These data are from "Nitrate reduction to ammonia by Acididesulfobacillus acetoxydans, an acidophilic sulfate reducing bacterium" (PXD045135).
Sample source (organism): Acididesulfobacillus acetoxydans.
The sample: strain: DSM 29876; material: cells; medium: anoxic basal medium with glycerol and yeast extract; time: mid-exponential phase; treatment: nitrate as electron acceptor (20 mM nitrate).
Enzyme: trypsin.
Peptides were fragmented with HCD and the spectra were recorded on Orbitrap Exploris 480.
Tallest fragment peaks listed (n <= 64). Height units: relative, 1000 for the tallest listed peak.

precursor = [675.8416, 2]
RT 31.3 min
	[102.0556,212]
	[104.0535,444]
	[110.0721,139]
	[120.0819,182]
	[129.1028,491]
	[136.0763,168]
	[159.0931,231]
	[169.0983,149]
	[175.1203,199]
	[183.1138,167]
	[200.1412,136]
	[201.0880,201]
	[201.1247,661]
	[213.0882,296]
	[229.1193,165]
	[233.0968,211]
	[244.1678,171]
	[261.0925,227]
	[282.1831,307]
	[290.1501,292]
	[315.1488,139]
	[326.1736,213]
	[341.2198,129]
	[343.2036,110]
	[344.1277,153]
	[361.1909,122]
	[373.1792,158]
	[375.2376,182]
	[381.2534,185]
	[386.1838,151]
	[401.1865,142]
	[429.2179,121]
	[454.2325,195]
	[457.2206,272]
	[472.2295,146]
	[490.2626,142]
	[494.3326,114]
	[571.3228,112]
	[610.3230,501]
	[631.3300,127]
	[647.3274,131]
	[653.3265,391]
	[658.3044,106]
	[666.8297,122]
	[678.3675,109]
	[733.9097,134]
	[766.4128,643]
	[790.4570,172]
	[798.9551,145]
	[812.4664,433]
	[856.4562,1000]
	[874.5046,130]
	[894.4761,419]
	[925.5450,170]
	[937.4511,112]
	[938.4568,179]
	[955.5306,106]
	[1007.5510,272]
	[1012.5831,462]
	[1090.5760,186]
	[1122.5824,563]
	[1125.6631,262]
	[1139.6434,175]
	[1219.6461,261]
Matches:
1) MPDLQLYDLSR	99%
PTMs: none
Chemical formula: C59H95N15O19S
Mass error: +2.7 ppm
Matched intensity: 35%
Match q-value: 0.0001
Source protein: Dolichyl-phosphate-mannose-protein mannosyltransferase (DEACI_2651, A0A8S0X5W2)
Protein positions: 669-679
Taxon: Acididesulfobacillus acetoxydans
Precursor neutral mass: 1349.669 Da
Ions assigned:
- imm M, 104.0535
- imm Y, 136.0763
- y1, 175.1203
- int(PDL), 326.1736
- b3, 344.1277
- y3, 375.2376
- a4, 429.2179
- int(PDLQ), 454.2325
- b4, 457.2206
- y4, 490.2626
- y10++, 610.3230
- y5, 653.3265
- p-H2O++, 666.8297
- y6, 766.4128
- y7, 894.4761
- y8, 1007.5510
- y9, 1122.5824
- y10, 1219.6461